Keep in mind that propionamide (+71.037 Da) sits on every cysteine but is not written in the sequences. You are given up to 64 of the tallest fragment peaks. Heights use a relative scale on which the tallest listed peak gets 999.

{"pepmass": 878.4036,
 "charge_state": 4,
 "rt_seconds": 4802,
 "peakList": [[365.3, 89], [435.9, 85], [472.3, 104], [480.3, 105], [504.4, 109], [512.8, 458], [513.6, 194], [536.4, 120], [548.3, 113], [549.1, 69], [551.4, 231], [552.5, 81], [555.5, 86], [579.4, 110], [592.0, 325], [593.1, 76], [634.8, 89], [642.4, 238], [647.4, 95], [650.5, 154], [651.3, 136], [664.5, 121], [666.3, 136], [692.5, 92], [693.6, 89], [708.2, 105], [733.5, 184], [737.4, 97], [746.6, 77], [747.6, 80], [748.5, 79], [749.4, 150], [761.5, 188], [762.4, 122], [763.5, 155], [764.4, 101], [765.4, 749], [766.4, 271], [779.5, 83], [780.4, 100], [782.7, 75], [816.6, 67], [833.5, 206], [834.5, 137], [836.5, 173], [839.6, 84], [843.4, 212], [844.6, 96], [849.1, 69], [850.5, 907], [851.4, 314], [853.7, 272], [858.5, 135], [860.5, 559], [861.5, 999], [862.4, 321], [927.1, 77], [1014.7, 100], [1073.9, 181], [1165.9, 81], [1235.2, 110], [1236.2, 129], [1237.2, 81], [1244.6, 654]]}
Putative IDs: unknown
Neutral mass: 3509.585 Da

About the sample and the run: Organism of origin: Homo sapiens. Conditions of this sample: material: neurons. The digesting enzyme was trypsin. Acquisition details: instrument LTQ Orbitrap Velos, fragmentation CID. Low-resolution MS/MS; allow 0.5 m/z on fragment masses.